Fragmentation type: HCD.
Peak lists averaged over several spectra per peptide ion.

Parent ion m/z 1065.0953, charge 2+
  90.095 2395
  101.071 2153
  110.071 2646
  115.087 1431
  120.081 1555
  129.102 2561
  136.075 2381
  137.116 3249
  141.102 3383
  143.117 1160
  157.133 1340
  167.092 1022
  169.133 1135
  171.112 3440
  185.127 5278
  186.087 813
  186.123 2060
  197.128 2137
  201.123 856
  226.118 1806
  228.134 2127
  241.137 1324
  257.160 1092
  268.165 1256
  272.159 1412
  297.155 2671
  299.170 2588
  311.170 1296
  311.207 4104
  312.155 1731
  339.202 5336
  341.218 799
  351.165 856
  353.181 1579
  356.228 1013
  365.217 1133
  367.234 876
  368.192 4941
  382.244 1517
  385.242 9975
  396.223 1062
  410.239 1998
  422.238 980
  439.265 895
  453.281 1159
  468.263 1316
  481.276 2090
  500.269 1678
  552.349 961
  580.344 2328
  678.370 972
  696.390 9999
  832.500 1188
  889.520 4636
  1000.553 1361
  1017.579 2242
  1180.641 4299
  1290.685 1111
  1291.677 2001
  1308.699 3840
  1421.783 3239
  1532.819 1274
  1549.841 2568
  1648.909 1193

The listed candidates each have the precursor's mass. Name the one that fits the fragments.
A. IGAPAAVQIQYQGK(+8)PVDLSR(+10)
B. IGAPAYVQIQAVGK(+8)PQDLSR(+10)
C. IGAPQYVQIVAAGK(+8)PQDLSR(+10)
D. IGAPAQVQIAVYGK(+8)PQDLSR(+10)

Candidate A, IGAPAAVQIQYQGK(+8)PVDLSR(+10). b and y ions matched: 18 for A, 8 for B, 7 for C and 8 for D.

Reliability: confident, 98%
Peak labels: 101.071 is imm. Q | 136.075 is imm. Y | 143.117 is a2 | 169.133 is int PV-28 | 171.112 is b2 | 185.127 is y1 | 186.087 is int QG | 197.128 is int PV | 201.123 is int LS | 226.118 is int GAP | 228.134 is int VQ | 272.159 is y2 | 297.155 is int GAPA | 299.170 is int AVQ | 311.170 is int APAA | 311.207 is a4 | 312.155 is int PVD | 339.202 is b4 | 341.218 is int VQI | 367.234 is y3-18 | 382.244 is a5 | 385.242 is y3 | 410.239 is b5 | 453.281 is a6 | 481.276 is b6 | 500.269 is y4 | 552.349 is a7 | 580.344 is b7 | 696.390 is y6 | 832.500 is y7 | 889.520 is y8 | 1000.553 is y9-17 | 1017.579 is y9 | 1180.641 is y10 | 1290.685 is y11-18 | 1291.677 is y11-17 | 1308.699 is y11 | 1421.783 is y12 | 1532.819 is y13-17 | 1549.841 is y13 | 1648.909 is y14